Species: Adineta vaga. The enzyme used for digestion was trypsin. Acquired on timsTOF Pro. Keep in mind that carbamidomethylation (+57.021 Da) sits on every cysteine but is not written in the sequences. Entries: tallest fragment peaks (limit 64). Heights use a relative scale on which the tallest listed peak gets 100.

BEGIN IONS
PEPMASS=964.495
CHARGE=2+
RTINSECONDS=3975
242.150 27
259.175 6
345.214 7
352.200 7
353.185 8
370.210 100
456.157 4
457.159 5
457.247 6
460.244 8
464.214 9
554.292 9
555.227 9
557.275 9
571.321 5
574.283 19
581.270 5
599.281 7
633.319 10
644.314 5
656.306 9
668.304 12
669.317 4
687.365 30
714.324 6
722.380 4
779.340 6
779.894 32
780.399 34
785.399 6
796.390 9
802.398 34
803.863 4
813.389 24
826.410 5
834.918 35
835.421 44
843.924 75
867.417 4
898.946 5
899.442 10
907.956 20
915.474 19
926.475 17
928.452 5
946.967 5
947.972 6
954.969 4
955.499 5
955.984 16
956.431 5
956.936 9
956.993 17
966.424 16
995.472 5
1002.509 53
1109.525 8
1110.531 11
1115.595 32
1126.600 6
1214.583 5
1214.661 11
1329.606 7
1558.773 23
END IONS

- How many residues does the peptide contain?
  It contains 17 residues.

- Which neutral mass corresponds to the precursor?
  Neutral mass: 1926.975 Da; formula: (m/z − 1.00728) × 2.

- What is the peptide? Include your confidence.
  IQQPSCVLSLDINDPTK - 99%

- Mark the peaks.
  345.214 y3 | 460.244 y4 | 574.283 y5 | 687.365 y6 | 802.398 y7 | 915.474 y8 | 1002.509 y9 | 1115.595 y10 | 1214.661 y11 | 1558.773 y14 | 779.894 y14++ | 843.924 y15++ | 907.956 y16++ | 242.150 b2 | 370.210 b3 | 554.292 b5 | 714.324 b6 | 813.389 b7 | 926.475 b8 | 1126.600 b10 | 834.918 y15-H2O++ | 835.421 y15-NH3++ | 898.946 y16-H2O++ | 899.442 y16-NH3++ | 352.200 b3-H2O | 353.185 b3-NH3 | 785.399 a7 | 955.499 prec-H2O++ | 955.984 prec-NH3++ | 557.275 int PSCVL | 780.399 y14++ isotope

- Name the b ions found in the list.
  b2, b3, b5, b6, b7, b8 and b10.

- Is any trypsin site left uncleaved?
  Missed sites: 0.

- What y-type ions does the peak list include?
  y3, y4, y5, y6, y7, y8, y9, y10, y11, y14, y15 and y16.

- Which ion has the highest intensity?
  m/z 370.210 = b3; the first 3 residues (IQQ), charge 1+.